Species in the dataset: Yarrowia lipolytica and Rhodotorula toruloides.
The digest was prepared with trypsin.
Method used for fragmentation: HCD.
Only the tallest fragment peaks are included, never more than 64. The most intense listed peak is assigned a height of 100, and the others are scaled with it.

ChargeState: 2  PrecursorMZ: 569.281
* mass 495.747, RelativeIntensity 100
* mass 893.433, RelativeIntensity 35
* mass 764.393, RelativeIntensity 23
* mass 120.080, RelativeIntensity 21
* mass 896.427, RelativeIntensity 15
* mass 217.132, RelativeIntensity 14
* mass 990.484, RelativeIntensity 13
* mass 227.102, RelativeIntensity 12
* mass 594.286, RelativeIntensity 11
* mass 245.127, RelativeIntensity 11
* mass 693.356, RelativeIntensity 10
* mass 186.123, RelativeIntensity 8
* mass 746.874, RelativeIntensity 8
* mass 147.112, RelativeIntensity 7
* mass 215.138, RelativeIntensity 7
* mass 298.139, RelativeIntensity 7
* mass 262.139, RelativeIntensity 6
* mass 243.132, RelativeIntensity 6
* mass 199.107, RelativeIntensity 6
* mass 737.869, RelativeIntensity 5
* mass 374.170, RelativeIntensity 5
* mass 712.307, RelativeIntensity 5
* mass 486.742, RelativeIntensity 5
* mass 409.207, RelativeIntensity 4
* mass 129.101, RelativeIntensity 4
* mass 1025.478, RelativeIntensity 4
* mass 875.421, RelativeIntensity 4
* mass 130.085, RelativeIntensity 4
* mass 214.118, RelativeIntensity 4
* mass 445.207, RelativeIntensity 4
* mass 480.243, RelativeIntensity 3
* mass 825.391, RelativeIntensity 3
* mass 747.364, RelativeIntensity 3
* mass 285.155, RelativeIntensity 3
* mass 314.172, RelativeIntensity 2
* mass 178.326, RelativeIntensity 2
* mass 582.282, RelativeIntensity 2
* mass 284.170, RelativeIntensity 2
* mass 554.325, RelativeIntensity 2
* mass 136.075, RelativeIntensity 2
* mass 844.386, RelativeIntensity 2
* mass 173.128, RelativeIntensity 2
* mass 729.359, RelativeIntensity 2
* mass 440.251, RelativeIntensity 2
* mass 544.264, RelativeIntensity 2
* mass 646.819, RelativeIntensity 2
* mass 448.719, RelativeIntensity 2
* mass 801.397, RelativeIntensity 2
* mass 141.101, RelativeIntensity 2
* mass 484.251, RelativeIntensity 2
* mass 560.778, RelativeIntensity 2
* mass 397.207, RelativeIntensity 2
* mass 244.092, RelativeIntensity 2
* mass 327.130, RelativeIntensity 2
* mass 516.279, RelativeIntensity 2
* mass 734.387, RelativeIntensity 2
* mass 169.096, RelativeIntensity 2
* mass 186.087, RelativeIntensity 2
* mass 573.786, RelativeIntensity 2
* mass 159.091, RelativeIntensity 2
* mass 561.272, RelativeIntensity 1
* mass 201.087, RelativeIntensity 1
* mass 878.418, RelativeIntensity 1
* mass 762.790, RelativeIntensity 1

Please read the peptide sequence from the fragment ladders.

The precursor's neutral mass is 1136.547 Da, given m/z 569.281 and charge 2+.

The y series goes from the C-terminus, and its starting value is water plus a proton (19.018):
y1 147.112: +128.094 = K
y2 262.139: +115.027 = D
y3 409.207: +147.068 = F
y4 480.243: +71.036 = A
y5 594.286: +114.043 = N
y6 693.356: +99.070 = V
y7 764.393: +71.037 = A
y8 893.433: +129.040 = E
y9 990.484: +97.051 = P
Whole peptide (MH+) minus the last y ion: 147.07 = F

b ions in order from the N-terminus, measured from a proton (1.007):
b2 245.127: +244.120 = tentatively F + P, or L/I + M, order unknown
b3 374.170: +129.043 = E
b4 445.207: +71.037 = A
b 729.359: +284.152 = tentatively Q + R, order unknown
Last b ion to whole peptide (MH+, less water): 390.19 = an unread stretch

Calculated mass 1136.550 Da; matched peptide FPEAVNAFDK.

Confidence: 0.99
Peak identities: y1 +K (147.11), y2 +D (262.14), y3 +F (409.21), y4 +A (480.24), y5 +N (594.29), y6 +V (693.36), y7 +A (764.39), y8 +E (893.43), y9 +P (990.48), y9(2+) (495.75), b2 +FP (245.13), b3 +E (374.17), b4 +A (445.21), b7 +VNA (729.36), y1-18 (129.10), y1-17 (130.09), y7-17 (747.36), y8-18 (875.42), y9-18(2+) (486.74), a2 (217.13), int NA (186.09), int VN-28 (186.12), int PE-28 (199.11), int EA (201.09), int VN (214.12), int PE (227.10), int AVN (285.16), int PEA (298.14), int PEAV (397.21), int PEAVNA (582.28), F immonium (120.08)